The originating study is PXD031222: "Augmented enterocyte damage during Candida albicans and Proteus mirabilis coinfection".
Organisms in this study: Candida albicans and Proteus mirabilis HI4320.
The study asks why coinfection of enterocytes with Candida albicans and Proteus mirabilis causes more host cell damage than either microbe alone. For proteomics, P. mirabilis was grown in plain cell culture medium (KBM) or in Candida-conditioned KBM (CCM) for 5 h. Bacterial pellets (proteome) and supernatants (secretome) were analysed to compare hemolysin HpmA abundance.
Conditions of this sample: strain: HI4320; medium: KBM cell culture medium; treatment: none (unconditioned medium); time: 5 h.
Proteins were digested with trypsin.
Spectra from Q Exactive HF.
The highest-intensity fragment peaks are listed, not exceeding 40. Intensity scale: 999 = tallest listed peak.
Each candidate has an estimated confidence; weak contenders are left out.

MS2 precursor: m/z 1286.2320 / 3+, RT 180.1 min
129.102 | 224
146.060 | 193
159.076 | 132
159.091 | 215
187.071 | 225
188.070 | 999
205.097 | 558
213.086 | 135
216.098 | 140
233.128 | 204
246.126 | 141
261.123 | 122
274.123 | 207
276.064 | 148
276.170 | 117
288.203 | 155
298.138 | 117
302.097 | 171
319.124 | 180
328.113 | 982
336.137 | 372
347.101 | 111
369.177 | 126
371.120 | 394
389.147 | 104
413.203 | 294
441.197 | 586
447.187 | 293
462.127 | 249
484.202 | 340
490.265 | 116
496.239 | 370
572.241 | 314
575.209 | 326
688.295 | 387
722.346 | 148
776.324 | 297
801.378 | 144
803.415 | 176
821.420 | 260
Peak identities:
205.097 → y1
336.137 → y2
776.324 → y6
187.071 → b2
302.097 → b3
462.127 → b4
575.209 → b5
688.295 → b6
801.378 → b7
159.076 → a2
328.113 → int(DDP)
347.101 → int(ADC[+57.0215])
389.147 → int(DC[+57.0215]I)
441.197 → int(PDDL)
447.187 → int(DPYA)
490.265 → int(DFKV)
722.346 → int(PYADFK)
159.091 → immonium W
Candidate peptides:
* DADC[+57.0215]ILLNNTLSQAEQDEDDPYADFKVPDDLMW [0.90]
Modified residues: carbamidomethylation on C4
Molecular formula: C166H246N40O62S2
Explained intensity: 50%
Protein match: DUF2058 domain-containing protein (PMI2986, B4EZZ7)
Protein's organism: Proteus mirabilis
Order not fixed by the main ion series: D1-A2, N8-V27, P28-L31